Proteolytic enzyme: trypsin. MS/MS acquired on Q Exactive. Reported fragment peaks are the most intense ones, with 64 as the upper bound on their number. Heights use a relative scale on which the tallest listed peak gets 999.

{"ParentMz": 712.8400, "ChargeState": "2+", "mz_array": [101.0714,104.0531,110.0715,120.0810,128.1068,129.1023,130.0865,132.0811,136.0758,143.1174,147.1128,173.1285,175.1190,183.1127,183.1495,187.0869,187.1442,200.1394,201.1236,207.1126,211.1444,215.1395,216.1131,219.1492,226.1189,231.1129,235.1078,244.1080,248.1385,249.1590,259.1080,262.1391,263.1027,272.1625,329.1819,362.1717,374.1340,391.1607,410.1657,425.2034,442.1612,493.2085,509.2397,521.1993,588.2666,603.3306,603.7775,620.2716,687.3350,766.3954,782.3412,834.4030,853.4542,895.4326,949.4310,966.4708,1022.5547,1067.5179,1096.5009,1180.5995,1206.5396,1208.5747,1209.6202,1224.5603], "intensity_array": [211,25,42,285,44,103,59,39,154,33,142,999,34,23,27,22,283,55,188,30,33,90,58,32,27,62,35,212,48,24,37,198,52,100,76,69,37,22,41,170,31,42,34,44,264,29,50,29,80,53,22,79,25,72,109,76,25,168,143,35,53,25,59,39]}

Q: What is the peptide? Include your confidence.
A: SIQFDFVYYDK (very high)

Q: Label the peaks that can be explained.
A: y1 = 147.11, y2 = 262.14, y3 = 425.20, y4 = 588.27, y5 = 687.34, y6 = 834.40, y7 = 949.43, y8 = 1096.50, y9 = 1224.56, b2 = 201.12, b3 = 329.18, y1-H2O = 129.10, y1-NH3 = 130.09, y9-H2O = 1206.54, y9-H2O^2 = 603.78, b2-H2O = 183.11, a2 = 173.13, internal FD-CO = 235.11, internal FD = 263.10, internal DFV = 362.17, internal QFD = 391.16, internal YYD = 442.16, internal FDFV = 509.24, immonium Q = 101.07, immonium F = 120.08, immonium Y = 136.08

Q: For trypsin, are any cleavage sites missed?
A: Missed cleavages: none.

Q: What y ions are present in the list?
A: y1, y2, y3, y4, y5, y6, y7, y8 and y9.

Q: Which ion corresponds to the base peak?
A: The peak at m/z 173.1285 is the ion a2, which here means the first 2 residues (SI), charge 1+, minus CO.